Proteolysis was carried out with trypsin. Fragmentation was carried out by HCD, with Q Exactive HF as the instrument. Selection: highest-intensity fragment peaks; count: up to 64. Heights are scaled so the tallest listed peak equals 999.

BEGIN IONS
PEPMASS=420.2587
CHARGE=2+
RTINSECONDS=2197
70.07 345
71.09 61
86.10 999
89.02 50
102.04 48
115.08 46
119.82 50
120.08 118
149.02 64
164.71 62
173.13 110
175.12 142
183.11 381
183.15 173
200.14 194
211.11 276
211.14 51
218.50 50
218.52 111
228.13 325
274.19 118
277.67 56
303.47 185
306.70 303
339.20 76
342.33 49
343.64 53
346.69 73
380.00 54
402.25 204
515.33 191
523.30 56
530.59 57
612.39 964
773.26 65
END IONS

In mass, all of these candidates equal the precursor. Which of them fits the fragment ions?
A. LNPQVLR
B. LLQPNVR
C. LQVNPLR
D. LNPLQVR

D, which is LNPLQVR. b and y ions matched in the spectrum: 5 for A, 2 for B, 1 for C and 7 for D.

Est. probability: 99%
Ions assigned: [(86.10, "immonium L/I"), (612.39, "y5"), (70.07, "immonium P"), (228.13, "b2"), (306.70, "y5++"), (211.11, "b2-NH3"), (402.25, "y3"), (200.14, "a2"), (515.33, "y4"), (183.15, "internal-PL-CO"), (175.12, "y1"), (274.19, "y2"), (339.20, "internal-PLQ"), (211.14, "internal-PL")]